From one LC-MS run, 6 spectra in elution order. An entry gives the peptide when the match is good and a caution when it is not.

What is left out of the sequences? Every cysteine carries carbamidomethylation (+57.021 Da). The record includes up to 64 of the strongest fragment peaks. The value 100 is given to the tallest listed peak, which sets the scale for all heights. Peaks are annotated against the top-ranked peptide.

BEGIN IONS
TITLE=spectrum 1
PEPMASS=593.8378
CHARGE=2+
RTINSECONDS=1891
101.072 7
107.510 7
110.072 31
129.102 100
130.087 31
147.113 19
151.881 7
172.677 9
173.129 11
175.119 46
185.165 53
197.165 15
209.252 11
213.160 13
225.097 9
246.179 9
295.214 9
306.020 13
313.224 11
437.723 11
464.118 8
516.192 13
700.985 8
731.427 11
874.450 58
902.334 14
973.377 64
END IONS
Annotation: 147.11 = y1, 246.18 = y2, 874.45 = y8, 437.72 = y8^2, 313.22 = b3, 129.10 = y1-18, 130.09 = y1-17, 295.21 = b3-18, 516.19 = int. PSSED
Top hit: KALPSSEDLVK
How sure: 80%

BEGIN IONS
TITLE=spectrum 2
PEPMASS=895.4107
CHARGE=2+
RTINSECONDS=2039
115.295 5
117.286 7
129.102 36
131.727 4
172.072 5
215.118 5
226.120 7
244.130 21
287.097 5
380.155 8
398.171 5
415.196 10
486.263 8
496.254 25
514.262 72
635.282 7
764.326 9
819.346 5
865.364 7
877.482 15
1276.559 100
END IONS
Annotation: 635.28 = y5, 764.33 = y6, 865.36 = y7, 1276.56 = y11, 172.07 = b2, 287.10 = b3, 415.20 = b4, 514.26 = b5, 129.10 = y1-18, 398.17 = b4-17, 496.25 = b5-18, 486.26 = a5, 226.12 = int. PGA, 244.13 = int. DK
Top hit: GNDKVPGAWTEACEQK
How sure: 90%
Modifications: only the fixed ones
Monoisotopic mass: 1788.8101 Da
Share of listed intensity explained: 87%

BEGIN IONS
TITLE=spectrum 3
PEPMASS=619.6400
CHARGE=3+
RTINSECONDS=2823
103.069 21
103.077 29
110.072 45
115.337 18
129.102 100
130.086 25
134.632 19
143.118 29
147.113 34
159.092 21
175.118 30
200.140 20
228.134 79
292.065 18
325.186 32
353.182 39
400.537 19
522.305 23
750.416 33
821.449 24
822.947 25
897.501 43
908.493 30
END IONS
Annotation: -
Top hit: no confident match

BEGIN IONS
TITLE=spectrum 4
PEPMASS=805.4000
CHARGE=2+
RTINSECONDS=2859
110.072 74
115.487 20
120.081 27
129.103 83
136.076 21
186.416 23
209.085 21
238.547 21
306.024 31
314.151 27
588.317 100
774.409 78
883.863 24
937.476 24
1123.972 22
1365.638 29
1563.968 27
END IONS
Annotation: 588.32 = y5, 774.41 = y7, 937.48 = y8, 314.15 = b3-18, 136.08 = immonium Y
Top hit: MLSLNNYSVPQSTR
How sure: 60%

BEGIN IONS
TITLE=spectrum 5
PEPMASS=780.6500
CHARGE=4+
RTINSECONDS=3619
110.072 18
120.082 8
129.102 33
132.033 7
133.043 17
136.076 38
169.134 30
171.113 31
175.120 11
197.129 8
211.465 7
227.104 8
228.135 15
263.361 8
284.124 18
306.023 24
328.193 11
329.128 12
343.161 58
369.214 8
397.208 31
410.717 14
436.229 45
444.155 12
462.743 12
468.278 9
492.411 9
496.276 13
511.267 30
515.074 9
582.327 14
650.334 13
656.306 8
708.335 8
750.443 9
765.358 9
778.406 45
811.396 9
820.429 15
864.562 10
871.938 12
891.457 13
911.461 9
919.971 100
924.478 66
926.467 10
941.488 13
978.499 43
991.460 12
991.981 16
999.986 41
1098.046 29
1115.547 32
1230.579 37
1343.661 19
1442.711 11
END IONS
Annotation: -
Top hit: unidentified
Seems to contain ions of: LGGDPEKINPVCPADLVIDHSIQVDFNR (4+), giving 171.11 = b2, 175.12 = y1, 228.14 = b3, 343.16 = b4, 436.23 = y3, 924.48 = b9, 978.50 = y8, 1230.58 = y10, 1343.66 = y11

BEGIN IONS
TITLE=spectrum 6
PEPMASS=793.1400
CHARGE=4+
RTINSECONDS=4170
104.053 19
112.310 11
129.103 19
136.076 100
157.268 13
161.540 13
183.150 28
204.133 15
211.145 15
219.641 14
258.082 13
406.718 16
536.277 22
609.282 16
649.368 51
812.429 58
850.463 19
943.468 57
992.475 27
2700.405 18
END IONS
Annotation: -
Top hit: no peptide assigned

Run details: The biological material was derived from Homo sapiens. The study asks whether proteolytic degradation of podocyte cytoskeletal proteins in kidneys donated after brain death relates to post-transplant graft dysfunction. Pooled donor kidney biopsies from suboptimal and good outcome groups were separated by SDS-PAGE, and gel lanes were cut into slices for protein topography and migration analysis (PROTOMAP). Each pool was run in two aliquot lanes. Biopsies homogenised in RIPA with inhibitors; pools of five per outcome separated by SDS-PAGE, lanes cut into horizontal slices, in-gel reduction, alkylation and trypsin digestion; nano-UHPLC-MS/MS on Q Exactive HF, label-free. Sample conditions: run type: fraction series; material: kidney cortex biopsy, pooled; fraction: gel slice 08. The protease used was trypsin. Data acquired on Q Exactive HF.